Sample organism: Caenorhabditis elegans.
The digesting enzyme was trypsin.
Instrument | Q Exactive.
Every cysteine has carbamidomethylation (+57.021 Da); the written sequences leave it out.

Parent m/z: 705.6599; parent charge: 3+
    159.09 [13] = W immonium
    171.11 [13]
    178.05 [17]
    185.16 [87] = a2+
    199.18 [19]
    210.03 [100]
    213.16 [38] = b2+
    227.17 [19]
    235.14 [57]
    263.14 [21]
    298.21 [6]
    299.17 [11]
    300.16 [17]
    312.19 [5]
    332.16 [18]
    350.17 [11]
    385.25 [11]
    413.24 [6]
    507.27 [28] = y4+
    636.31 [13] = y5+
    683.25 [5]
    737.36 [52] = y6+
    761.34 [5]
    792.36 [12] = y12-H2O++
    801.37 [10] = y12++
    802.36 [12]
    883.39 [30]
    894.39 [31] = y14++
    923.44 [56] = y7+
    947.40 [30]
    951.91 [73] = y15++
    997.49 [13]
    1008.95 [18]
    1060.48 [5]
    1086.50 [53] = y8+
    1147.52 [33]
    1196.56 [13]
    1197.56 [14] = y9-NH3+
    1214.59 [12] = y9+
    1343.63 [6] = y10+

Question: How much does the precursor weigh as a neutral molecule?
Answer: 2113.958 Da, i.e. (m/z − 1.00728) × 3.

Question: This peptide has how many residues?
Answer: The peptide has 17 residues.

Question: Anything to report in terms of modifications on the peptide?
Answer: No modification to report.

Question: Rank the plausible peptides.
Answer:
#1 VLDGEEEEKYWTEFNAR 99%

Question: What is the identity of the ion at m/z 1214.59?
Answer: At m/z 1214.59: y9+, corresponding to the last 9 residues (KYWTEFNAR), charge 1+.